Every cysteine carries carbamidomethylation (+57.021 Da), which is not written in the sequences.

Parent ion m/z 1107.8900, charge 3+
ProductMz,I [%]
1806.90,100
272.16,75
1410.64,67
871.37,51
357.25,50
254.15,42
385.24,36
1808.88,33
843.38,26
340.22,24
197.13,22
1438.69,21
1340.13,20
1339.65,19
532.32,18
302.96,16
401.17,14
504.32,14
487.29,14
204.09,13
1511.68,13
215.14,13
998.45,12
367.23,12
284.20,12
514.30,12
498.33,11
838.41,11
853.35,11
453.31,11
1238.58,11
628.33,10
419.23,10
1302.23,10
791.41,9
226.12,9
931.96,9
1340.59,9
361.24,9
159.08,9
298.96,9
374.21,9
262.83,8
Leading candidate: ITGLLFPTSDFWHPVVTPALMCMSQMLTK, 0.90
Mods: only the fixed ones
Chemical formula: C152H237N35O40S4
Precursor error: +0.4 ppm
Intensity explained: 56%
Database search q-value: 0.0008
Source protein: NOP14 nucleolar protein (Nop14, A0A8C2LPU1)
Protein positions: 557-585
Measured neutral mass: 3320.648 Da
Order taken from the database: I1-T2, F6-H13, P14-V16, P18-M21, M23-M26, L27-K29
Peak identities:
y16	1806.90
b3	272.16
y12	1410.64
a4	357.25
b3-H2O	254.15
b4	385.24
b2-H2O	197.13
PTSD internal	401.17
y13	1511.68
b2	215.14
y8	998.45
b4-H2O	367.23
GLL internal	284.20
b5	498.33
y7	838.41
y3	361.24
TG internal	159.08

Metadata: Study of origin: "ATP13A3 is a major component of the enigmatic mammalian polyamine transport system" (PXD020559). Material from Cricetulus griseus was analysed. The sample: strain: CHO cells; material: cells; extract: membrane fraction. The digesting enzyme was trypsin. Instrument | Q Exactive HF. Processing: isotope clusters collapsed and converted to charge 1; other peaks left as measured.